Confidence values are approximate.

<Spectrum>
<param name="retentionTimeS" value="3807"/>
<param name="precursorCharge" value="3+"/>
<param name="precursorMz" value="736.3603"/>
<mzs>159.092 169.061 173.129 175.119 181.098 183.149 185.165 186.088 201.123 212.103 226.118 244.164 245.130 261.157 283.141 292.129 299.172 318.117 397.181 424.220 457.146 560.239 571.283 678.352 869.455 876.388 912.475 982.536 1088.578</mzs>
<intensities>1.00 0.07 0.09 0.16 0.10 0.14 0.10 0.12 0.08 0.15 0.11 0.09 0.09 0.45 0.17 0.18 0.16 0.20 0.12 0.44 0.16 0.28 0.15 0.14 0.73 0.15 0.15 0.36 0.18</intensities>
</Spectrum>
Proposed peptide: STYQPNANYWLGQLFYNK
Confidence: probable
Formula: C104H143N25O29; Calculated monoisotopic mass: 2206.0484 Da; Precursor mass error: +4.9 ppm; Explained intensity: 70%; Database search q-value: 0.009; Precursor neutral mass: 2206.059 Da
Peaks accounted for: 159.092: imm(W), 186.088: internal-NA, 212.103: internal-PN, 226.118: internal-QP, 261.157: y2, 283.141: internal-PNA, 292.129: internal-YQ, 299.172: internal-LGQ, 397.181: internal-PNAN, 424.220: y3, 560.239: b5-NH3, 869.455: y7, 876.388: b8, 982.536: y8

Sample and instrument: Proteolysis: trypsin. Fragmentation by HCD; spectra measured on Q Exactive HF.